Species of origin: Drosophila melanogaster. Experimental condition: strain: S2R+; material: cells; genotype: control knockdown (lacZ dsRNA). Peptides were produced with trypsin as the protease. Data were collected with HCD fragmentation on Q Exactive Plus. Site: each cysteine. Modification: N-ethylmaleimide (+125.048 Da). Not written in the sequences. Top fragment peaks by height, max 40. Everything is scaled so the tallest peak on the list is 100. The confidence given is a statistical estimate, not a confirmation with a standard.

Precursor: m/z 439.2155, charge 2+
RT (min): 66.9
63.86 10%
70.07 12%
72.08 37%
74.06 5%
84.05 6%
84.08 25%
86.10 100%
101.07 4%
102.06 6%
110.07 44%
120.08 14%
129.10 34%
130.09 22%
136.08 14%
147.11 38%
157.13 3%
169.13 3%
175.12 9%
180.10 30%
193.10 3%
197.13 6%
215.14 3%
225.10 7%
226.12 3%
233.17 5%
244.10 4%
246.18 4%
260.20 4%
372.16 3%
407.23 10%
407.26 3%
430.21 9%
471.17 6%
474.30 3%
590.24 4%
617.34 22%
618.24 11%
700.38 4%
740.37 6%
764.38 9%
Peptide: HSMDFIK
ID confidence: confident
Other possibilities: none
Modifications: none
Formula: C39H60N10O11S
Precursor error: +0.1 ppm
Matched intensity: 60%
Protein match: Nuclear pore membrane glycoprotein 210 (Gp210, A1Z6H7)
Protein positions: 1439-1445
Residues whose order the peaks leave open: M3-D4
Fragment annotation:
86.10,Imm-L/I
110.07,Imm-H
147.11,y1
129.10,y1-H2O
84.08,Imm-K-NH3
130.09,y1-NH3
120.08,Imm-F
618.24,b5
430.21,prec-H2O^2
225.10,b2
471.17,b4
740.37,y6
590.24,a5
260.20,y2
407.26,y3